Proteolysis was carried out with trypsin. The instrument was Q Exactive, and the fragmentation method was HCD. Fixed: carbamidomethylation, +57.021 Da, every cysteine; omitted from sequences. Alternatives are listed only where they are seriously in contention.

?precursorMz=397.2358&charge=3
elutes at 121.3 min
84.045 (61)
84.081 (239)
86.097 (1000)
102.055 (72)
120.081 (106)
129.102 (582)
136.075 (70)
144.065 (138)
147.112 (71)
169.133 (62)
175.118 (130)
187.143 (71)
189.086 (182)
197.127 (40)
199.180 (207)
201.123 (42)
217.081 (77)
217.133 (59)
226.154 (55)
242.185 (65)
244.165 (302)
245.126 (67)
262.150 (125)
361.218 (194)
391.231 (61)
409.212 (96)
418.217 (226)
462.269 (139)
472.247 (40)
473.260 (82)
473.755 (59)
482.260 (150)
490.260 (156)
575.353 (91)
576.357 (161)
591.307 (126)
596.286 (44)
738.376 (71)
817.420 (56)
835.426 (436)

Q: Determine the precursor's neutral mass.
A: The m/z less the proton mass (1.00728), all multiplied by 3, is 1188.686 Da.

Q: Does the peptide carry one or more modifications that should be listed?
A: No, nothing to report.

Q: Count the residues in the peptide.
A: Residues: 10.

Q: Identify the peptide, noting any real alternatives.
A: LLKPFTEVSR, very strong

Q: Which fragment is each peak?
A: 86.10 immonium L/I | 835.43 y7 | 84.08 immonium K-NH3 | 418.22 y7++ | 199.18 a2 | 361.22 y3 | 490.26 y4 | 482.26 y8++ | 175.12 y1 | 591.31 y5 | 262.15 y2 | 120.08 immonium F | 409.21 y7-H2O++ | 473.26 y8-H2O++ | 102.06 immonium E | 738.38 y6 | 245.13 y2-NH3 | 242.19 int(LK) | 169.13 b3-H2O++ | 84.05 immonium E-H2O | 391.23 precursor-H2O+++ | 473.76 y8-NH3++ | 817.42 y7-H2O | 226.15 int(KP) | 472.25 y4-H2O

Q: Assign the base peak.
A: The peak at m/z 86.097 belongs to immonium L/I, i.e. the immonium ion of leucine or isoleucine.